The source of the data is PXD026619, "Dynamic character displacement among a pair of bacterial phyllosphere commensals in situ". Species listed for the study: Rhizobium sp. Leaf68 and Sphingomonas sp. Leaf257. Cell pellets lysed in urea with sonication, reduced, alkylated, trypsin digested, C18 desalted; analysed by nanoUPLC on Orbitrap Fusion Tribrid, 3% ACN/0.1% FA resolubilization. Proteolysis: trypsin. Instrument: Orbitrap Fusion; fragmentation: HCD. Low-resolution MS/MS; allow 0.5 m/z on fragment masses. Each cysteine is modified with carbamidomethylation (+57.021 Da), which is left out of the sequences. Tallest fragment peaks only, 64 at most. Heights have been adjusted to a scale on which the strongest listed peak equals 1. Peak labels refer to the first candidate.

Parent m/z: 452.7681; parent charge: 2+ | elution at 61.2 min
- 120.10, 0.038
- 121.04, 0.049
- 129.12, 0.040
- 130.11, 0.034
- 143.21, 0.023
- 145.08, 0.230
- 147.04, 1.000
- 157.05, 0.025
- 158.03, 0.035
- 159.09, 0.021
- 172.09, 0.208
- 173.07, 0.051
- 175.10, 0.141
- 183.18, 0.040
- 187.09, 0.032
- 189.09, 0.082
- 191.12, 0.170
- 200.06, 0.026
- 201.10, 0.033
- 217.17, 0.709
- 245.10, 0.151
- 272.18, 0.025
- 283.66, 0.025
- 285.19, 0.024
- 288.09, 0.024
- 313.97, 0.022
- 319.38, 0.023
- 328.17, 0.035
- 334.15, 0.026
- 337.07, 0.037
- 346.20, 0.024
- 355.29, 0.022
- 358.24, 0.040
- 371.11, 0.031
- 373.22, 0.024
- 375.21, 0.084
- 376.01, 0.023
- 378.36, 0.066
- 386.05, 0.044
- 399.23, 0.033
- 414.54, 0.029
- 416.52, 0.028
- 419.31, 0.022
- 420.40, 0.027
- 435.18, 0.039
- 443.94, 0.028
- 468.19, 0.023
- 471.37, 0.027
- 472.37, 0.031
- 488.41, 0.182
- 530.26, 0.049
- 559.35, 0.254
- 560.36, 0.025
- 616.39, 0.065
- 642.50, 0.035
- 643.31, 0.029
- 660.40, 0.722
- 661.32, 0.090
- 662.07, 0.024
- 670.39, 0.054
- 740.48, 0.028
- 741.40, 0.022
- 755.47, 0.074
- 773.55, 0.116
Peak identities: 175.10 y1; 288.09 y2; 375.21 y3; 488.41 y4; 559.35 y5; 660.40 y6; 773.55 y7; 245.10 b2; 346.20 b3; 530.26 b5; 157.05 y1-H2O; 358.24 y3-NH3; 755.47 y7-H2O; 328.17 b3-H2O; 399.23 b4-H2O; 217.17 a2; 560.36 y5 isotope; 661.32 y6 isotope
Plausible peptides:
  MLTALSIR (0.99)
PTMs: none
Precursor error: +0.5 ppm
Matched intensity: 48%
Bond coverage: 7 of 7
Order not fixed by the main ion series: none